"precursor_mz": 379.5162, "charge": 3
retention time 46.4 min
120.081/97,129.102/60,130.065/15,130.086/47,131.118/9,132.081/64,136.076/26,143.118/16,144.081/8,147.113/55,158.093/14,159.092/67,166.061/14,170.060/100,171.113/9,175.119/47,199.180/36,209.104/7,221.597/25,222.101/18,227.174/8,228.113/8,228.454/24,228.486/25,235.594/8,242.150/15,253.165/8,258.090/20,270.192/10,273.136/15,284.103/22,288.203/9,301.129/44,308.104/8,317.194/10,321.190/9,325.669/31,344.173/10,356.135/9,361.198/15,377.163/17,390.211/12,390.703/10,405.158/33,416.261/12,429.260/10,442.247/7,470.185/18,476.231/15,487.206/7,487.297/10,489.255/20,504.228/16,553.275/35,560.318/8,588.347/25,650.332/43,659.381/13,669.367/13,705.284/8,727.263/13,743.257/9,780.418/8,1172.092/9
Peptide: WYHPGCFVK
Reliability: fairly high, 90%
Elemental formula: C56H73N13O11S
Theoretical neutral mass: 1135.5273 Da
Explained intensity: 39%
Cleavages seen: 3 of 8
Taxon: Homo sapiens
Stretches of unproven order: W1-H3, G5-V8
Peak identities: F immonium 120.081; y1-18 129.102; y1-17 130.086; Y immonium 136.076; y1 147.113; W immonium 159.092; PGC internal 258.090; GCF internal 308.104; y6^2+ 325.669; PGCF internal 405.158; b3 487.206; PGCFV internal 504.228; y5 553.275; y6 650.332

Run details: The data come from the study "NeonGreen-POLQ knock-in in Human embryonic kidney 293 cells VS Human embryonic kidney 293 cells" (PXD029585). The analysed material came from Homo sapiens. Recorded for this sample: strain: HEK-293T; material: nuclear extract; extract: mNeonGreen-Trap immunoprecipitation. The digesting enzyme was trypsin. These are HCD spectra acquired on Orbitrap Exploris 480.